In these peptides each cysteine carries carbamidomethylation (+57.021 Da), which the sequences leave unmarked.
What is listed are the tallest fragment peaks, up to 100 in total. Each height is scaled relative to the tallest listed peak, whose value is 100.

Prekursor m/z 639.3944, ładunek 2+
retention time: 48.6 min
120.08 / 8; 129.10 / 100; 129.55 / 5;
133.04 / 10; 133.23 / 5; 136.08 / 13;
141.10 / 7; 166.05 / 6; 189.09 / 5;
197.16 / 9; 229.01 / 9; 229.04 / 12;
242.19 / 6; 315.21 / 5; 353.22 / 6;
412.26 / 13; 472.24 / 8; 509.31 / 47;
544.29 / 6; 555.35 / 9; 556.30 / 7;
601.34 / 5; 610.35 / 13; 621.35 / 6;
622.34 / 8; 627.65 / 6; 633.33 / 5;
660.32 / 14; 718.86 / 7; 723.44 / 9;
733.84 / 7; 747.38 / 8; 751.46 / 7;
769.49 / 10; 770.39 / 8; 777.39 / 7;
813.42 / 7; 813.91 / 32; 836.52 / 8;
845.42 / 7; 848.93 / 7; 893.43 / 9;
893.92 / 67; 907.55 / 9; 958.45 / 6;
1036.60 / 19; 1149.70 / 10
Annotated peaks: 129.10: y1-H2O+, 242.19: b2+, 315.21: y3+, 353.22: b3-H2O+, 412.26: y4+, 509.31: y5+, 555.35: b5+, 610.35: y6+, 723.44: y7+, 751.46: b7-H2O+, 769.49: b7+, 836.52: y8+, 907.55: y9+, 1036.60: y10+, 1149.70: y11+
Match: KLEAIITPPPAK, 99%
Mods: none | Elemental formula: C60H104N14O16 | Calculated monoisotopic mass: 1276.7755 Da | Mass error: -1.0 ppm | Matched intensity: 45% | Protein: Core histone macro-H2A.1 (MACROH2A1, O75367) | Protein positions: 123-134 | Organism: Homo sapiens | Measured neutral mass: 1276.774 Da | Order taken from the database: P10-K12

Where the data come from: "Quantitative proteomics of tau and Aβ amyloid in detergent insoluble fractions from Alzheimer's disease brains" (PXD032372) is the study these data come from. Source organism: Homo sapiens. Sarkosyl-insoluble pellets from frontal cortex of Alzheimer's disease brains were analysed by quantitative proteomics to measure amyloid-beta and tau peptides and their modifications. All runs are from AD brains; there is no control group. Sample conditions: material: frontal cortex; clinical group: Alzheimer's disease. The sample was digested using Lys-N. Recorded with HCD fragmentation (instrument: Orbitrap Eclipse).